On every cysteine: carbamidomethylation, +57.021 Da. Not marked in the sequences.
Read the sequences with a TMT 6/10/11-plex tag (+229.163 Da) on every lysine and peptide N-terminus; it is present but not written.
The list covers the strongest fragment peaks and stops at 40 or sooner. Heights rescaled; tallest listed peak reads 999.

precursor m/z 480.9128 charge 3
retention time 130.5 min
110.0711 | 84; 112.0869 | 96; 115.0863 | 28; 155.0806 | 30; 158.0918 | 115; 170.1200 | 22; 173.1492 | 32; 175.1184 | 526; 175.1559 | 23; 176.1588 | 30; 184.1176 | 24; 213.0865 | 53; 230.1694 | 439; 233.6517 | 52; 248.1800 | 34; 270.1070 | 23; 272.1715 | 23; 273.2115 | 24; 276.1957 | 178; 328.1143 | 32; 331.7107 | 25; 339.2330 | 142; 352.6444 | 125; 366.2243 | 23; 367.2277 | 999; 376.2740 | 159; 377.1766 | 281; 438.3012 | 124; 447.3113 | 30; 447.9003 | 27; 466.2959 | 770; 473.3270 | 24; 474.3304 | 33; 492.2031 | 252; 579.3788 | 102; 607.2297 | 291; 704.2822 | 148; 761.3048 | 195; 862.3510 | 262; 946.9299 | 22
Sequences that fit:
1. HVITGPN[Deamidated]DSDR: firm, 99%
Elemental formula: C57[13C]4H98N17[15N]O22; Explained intensity: 88%; Backbone bonds with an ion: 9 of 10; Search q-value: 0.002; Protein: MIR domain-containing protein (CHLRE_16g665450v5, A0A2K3CTW4); Order not fixed by the main ion series: S9-D10
Annotated peaks:
110.07 → immonium H
112.09 → immonium R-NH3
155.08 → internal-GP
158.09 → y1-NH3
175.12 → y1
184.12 → b1 2+
213.09 → internal-PN[Deamidated]
230.17 → tag ion
233.65 → b2 2+
270.11 → internal-GPN[Deamidated]
328.11 → internal-PN[Deamidated]D
331.71 → b4-H2O 2+
339.23 → a1
352.64 → y6 2+
367.23 → b1
377.18 → y3
438.30 → a2
466.30 → b2
492.20 → y4
579.38 → b3
607.23 → y5
704.28 → y6
761.30 → y7
862.35 → y8

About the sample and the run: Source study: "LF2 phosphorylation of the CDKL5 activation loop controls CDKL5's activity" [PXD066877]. The sample material stems from Chlamydomonas reinhardtii. Sample conditions: method: TMT 6-plex, Q Exactive Plus. Digestion of the proteins employed trypsin. Fragmentation was done with HCD.